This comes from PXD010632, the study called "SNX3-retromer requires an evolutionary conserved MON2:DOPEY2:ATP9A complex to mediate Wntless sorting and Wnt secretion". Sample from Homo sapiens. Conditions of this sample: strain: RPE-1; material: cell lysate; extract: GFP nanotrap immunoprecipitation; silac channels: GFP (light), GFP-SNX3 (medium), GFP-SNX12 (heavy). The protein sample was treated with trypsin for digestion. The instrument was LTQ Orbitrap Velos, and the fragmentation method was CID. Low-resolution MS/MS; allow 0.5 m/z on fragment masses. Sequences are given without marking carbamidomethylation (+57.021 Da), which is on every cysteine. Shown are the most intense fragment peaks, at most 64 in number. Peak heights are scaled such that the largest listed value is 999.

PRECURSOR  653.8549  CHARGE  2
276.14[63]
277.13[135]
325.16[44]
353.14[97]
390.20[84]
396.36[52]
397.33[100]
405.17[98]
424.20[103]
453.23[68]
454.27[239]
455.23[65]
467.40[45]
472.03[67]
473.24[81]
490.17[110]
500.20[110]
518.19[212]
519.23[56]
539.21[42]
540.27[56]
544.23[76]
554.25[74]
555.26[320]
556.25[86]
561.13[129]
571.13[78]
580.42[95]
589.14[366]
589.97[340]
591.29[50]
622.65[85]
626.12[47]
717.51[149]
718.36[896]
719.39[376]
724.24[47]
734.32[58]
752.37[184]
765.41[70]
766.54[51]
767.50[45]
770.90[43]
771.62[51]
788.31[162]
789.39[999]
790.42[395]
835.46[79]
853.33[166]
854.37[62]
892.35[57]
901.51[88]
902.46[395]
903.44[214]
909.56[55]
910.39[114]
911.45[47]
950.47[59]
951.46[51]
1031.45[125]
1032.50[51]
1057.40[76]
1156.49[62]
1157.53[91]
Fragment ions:
y(3) +FVK[Label:2H(4)]	397.33
y(4) +G	454.27
y(5) +T	555.26
y(6) +Y	718.36
y(7) +A	789.39
y(8) +L	902.46
y(9) +E	1031.45
b(3) +GAF	276.14
b(4) +E	405.17
b(5) +L	518.19
b(6) +A	589.14
b(7) +Y	752.37
b(8) +T	853.33
b(9) +G	910.39
b(10) +F	1057.40
b(11) +V	1156.49
b(5)-H2O	500.20
b(7)-H2O	734.32
b(8)-H2O	835.46
b(9)-H2O	892.35
a(5)	490.17
y(4) M+1	455.23
b(5) M+1	519.23
y(5) M+1	556.25
y(6) M+1	719.39
y(7) M+1	790.42
b(8) M+1	854.37
y(8) M+1	903.44
b(9) M+1	911.45
y(9) M+1	1032.50
Sequence: GAFELAYTGFVK[Label:2H(4)] - 0.99
Modified residues: a SILAC label on K12
Calculated monoisotopic mass: 1305.6907 Da
Precursor mass error: +3.5 ppm
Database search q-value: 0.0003
Observed mass: 1305.695 Da
Order not shown by the fragments: G1-F3